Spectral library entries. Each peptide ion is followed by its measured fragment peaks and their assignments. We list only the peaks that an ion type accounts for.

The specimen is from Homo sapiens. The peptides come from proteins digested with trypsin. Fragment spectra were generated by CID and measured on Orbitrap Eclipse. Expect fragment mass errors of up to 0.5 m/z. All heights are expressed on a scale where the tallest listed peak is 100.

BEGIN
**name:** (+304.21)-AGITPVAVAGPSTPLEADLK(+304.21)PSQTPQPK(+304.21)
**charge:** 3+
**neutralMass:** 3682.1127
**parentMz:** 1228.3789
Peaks
546.31 17 <b3>
548.38 44 <y2>
549.38 8 <y2 isotope>
647.39 37 <b4>
648.43 10 <b4 isotope>
773.47 40 <y4>
774.47 14 <y4 isotope>
843.48 18 <b6>
866.67 34 <y10++>
874.54 17 <y5>
914.55 21 <b7>
915.51 11 <b7 isotope>
919.47 25 <b17++>
959.74 10 <y12++>
1013.63 37 <b8>
1014.59 16 <b8 isotope>
1071.57 10 <y7-H2O or y14-H2O++>
1084.62 38 <b9>
1085.59 15 <b9 isotope>
1129.37 47 <y15++>
1141.66 19 <b10>
1142.64 11 <b10 isotope>
1168.58 10 <y8-H2O>
1186.67 100 <y8>
1187.64 55 <y8 isotope>
1249.41 70 <b20++>
1271.91 21 <y18++>
1300.06 20 <y19++>
1335.91 28 <y20++>
1385.45 8 <y21++>
1405.58 15 <b23++>
1421.03 15 <y22++>
1426.76 12 <b13>
1447.04 14 <b24-H2O++>
1456.07 35 <b24++>
1519.03 42 <y24++>
1568.60 31 <b26++>
1654.67 12 <y27++>
1951.95 17 <b18>
1952.96 12 <b18 isotope>
END
P(correct): 99%

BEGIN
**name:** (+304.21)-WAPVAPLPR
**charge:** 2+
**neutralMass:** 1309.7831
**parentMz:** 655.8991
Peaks
255.15 9 <y2-NH3>
463.40 29 <a1>
465.36 5 <y4-NH3>
482.30 20 <y4>
491.33 61 <b1>
492.28 8 <b1 isotope>
536.32 6 <y5-NH3>
553.41 9 <y5>
562.34 68 <b2>
563.37 8 <b2 isotope>
730.55 5 <a4>
749.50 87 <y7>
750.50 20 <y7 isotope>
758.48 21 <b4>
759.54 5 <b4 isotope>
820.53 100 <y8>
821.60 23 <y8 isotope>
829.52 38 <b5>
830.51 9 <b5 isotope>
1039.63 31 <b7>
END
P(correct): 99%

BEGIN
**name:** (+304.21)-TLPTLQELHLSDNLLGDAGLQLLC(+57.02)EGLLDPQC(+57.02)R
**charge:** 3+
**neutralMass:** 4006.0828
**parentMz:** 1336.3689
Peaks
560.27 100 <y4>
561.28 29 <y4 isotope>
669.55 20 <b9++>
675.32 14 <y5>
726.10 22 <b10++>
884.22 24 <b13++>
940.81 33 <b14++>
997.35 34 <b15++>
1083.41 90 <b17++>
1087.62 25 <b7>
1088.63 15 <b7 isotope>
1109.74 14 <b18-H2O++>
1119.00 34 <b18++>
1147.34 17 <b19++>
1200.70 24 <b8>
1201.67 17 <b8 isotope>
1204.01 25 <b20++>
1247.54 25 <y10>
1248.66 16 <y10 isotope>
1360.60 12 <y11>
1381.24 35 <b23++>
1473.69 13 <y12>
1474.79 13 <y12 isotope>
1601.76 10 <y13>
1771.83 12 <y15>
1772.97 15 <b30++>
1842.90 26 <y16>
END
P(correct): 99%

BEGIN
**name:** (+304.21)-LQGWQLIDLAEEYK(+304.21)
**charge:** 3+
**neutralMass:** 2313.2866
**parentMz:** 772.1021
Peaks
451.30 86 <y1>
452.31 20 <y1 isotope>
572.51 22 <b7++>
614.38 70 <y2>
615.37 15 <y2 isotope>
629.80 12 <b8++>
686.51 61 <b9++>
699.57 9 <y9++>
722.10 100 <b10++>
743.42 23 <y3>
763.54 11 <y10++>
786.63 34 <b11++>
851.11 90 <b12++>
872.38 24 <y4>
873.48 11 <y4 isotope>
932.68 72 <b13++>
1143.62 16 <b7>
1258.69 8 <b8>
END
P(correct): 99%